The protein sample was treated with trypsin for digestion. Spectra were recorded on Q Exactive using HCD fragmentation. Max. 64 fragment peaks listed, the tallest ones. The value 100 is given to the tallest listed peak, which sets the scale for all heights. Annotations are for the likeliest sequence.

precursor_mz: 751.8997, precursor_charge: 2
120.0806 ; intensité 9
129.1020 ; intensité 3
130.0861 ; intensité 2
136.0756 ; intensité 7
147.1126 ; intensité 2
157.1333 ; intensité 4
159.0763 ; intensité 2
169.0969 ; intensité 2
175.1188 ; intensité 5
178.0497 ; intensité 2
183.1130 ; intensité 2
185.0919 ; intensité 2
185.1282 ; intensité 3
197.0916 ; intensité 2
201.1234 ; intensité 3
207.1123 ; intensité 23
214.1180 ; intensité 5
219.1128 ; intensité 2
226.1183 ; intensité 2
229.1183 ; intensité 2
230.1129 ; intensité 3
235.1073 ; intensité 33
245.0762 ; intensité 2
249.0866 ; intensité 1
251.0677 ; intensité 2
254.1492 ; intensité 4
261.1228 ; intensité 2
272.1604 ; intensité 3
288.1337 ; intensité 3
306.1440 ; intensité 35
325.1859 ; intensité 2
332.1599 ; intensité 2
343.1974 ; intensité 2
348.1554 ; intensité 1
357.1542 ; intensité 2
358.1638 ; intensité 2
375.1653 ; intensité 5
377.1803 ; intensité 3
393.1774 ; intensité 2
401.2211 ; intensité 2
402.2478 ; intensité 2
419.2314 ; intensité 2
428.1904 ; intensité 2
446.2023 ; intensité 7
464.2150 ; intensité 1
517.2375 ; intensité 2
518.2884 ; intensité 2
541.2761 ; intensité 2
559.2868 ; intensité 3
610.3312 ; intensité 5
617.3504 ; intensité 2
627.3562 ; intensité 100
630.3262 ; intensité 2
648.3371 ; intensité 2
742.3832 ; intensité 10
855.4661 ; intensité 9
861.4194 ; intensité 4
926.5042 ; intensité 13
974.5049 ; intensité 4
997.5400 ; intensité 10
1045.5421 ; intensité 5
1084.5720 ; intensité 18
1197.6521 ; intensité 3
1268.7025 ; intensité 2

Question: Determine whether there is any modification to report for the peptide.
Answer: No, nothing to report.

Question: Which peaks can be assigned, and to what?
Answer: 120.08: imm. F | 157.13: internal AL-28 | 159.08: internal SA | 175.12: y1 | 183.11: internal LS-18 | 185.13: internal AL | 201.12: internal LS | 207.11: a2 | 219.11: internal FA | 226.12: internal PGA | 229.12: internal LD | 230.11: internal SAA | 235.11: b2 | 254.15: internal ALS-18 | 272.16: internal ALS | 288.13: b3-18 | 306.14: b3 | 343.20: internal ALSA | 401.22: b4-18 | 402.25: y3 | 419.23: b4 | 559.29: b6-18 | 610.33: y6-17 | 627.36: y6 | 630.33: b7-18 | 648.34: b7 | 742.38: y7 | 855.47: y8 | 926.50: y9 | 997.54: y10 | 1084.57: y11 | 1197.65: y12 | 1268.70: y13

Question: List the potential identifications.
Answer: SFALSAALDPGALNR
Confidence in the match: 0.99

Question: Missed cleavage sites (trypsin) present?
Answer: Missed cleavages: none.

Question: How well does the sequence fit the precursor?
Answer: The mass error is -2.7 ppm, as the calculated m/z is 751.9017.

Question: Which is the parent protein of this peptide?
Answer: Uncharacterized protein (D9Q98_000265, A0A9D4TXW2), residues 201 to 215.